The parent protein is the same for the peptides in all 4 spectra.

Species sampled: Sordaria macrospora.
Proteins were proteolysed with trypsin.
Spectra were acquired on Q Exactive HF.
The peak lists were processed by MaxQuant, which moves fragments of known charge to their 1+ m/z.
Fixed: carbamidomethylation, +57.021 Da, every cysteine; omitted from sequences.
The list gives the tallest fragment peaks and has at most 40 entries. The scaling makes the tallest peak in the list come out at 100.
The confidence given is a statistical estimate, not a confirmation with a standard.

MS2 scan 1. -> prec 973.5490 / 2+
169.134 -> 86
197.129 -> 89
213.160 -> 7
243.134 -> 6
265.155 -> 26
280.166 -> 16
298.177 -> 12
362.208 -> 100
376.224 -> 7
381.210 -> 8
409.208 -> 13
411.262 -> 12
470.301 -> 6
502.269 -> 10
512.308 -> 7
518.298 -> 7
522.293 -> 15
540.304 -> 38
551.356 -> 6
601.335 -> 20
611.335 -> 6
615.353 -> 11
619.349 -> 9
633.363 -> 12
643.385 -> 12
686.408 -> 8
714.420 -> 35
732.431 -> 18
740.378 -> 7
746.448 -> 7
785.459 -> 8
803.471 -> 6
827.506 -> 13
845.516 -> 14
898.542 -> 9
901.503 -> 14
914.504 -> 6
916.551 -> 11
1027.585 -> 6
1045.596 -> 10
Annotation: y2 +VF 265.16 | y3 +P 362.21 | y8 901.50 | b2 +VL 213.16 | b3 +Y 376.22 | b5 +AA 518.30 | b6 +T 619.35 | b7 +L 732.43 | b8 +L 845.52 | b9 +A 916.55 | b10 +E 1045.60 | b6-H2O 601.34 | b7-H2O 714.42 | b8-H2O 827.51 | b9-H2O 898.54 | b10-H2O 1027.59 | internal-PV-CO 169.13 | internal-PV 197.13 | internal-LE 243.13 | internal-PSL-H2O 280.17 | internal-PSL 298.18 | internal-PSLL 411.26 | internal-PSLLE 540.30
Possible peptides:
1) VLYAATLLAEPSLLEPVF (secure)

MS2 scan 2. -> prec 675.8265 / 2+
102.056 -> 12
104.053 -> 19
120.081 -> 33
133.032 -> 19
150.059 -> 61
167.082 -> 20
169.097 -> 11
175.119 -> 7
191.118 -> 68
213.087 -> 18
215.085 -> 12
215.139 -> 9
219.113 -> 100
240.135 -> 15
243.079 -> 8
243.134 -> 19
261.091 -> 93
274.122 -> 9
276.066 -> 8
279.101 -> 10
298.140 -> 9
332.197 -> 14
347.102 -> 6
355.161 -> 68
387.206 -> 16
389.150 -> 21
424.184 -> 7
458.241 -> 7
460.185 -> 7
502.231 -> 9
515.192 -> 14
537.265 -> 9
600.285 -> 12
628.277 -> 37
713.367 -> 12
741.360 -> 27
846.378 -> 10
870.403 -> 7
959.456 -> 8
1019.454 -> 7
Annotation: y1 +M 150.06 | y2 +E 279.10 | y9 1019.45 | b2 +AF 219.11 | b3 +L 332.20 | b8 846.38 | y2-H2O 261.09 | a2 191.12 | internal-PA 169.10 | internal-LE-CO 215.14 | internal-PAA 240.14 | internal-LE 243.13 | internal-CL 274.12 | internal-DC 276.07 | internal-ADC 347.10 | internal-PAAD 355.16 | internal-CLL 387.21 | internal-DCL 389.15 | internal-ADCL 460.19 | internal-DCLL 502.23 | internal-PAADC 515.19 | internal-PAADCL 628.28 | imm. E 102.06 | imm. M 104.05 | imm. F 120.08
Possible peptides:
1) AFLPAADCLLEM (secure)

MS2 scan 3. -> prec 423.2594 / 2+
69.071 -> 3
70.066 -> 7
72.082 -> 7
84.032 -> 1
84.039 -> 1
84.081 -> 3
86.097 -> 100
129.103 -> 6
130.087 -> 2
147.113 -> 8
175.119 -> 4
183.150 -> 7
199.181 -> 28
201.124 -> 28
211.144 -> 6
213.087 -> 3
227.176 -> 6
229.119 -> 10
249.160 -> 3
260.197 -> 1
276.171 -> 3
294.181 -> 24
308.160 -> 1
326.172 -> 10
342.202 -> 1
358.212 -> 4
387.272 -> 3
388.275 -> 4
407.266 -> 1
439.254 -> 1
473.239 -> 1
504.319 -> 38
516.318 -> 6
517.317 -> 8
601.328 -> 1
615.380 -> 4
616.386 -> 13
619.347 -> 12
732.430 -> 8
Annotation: y1 +K 147.11 | y2 +F 294.18 | y3 +I 407.27 | y4 +P 504.32 | y5 +D 619.35 | y6 +L 732.43 | b2 +IL 227.18 | b3 +D 342.20 | b4 +P 439.25 | y1-H2O 129.10 | y1-NH3 130.09 | y2-H2O 276.17 | a2 199.18 | internal-PI-CO 183.15 | internal-LD-CO 201.12 | internal-PI 211.14 | internal-DP 213.09 | internal-LD 229.12 | internal-LDP 326.17 | internal-PIF 358.21 | internal-DPIF 473.24 | imm. P 70.07 | imm. K-NH3 84.08 | imm. L/I 86.10
Possible peptides:
1) ILDPIFK (secure)

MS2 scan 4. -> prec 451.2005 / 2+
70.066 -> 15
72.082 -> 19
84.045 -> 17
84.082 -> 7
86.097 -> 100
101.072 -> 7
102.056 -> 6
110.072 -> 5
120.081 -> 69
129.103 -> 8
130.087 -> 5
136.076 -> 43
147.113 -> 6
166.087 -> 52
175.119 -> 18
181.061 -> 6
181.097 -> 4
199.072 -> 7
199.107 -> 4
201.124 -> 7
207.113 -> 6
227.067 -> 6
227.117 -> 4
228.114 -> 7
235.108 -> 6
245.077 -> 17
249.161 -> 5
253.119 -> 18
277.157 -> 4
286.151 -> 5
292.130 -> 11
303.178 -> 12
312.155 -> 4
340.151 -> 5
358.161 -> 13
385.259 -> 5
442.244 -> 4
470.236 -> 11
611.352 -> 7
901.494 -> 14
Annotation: y1 +F 166.09 | y2 +S 253.12 | b2 +ED 245.08 | b3 +L 358.16 | y2-H2O 235.11 | b2-H2O 227.07 | b3-H2O 340.15 | a1 102.06 | internal-LY-CO 249.16 | internal-LY 277.16 | internal-YQ 292.13 | imm. E-H2O 84.05 | imm. L/I 86.10 | imm. Q 101.07 | imm. F 120.08 | imm. Y 136.08
Possible peptides:
1) EDLYQSF (probable)

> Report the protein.
Elongation factor 2 (SMACR_00852, A0A8S9A7J5).

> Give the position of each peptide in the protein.
EDLYQSF (174-180), ILDPIFK (278-284), AFLPAADCLLEM (327-338), VLYAATLLAEPSLLEPVF (713-730).

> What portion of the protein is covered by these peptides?
44/844 residues (5%).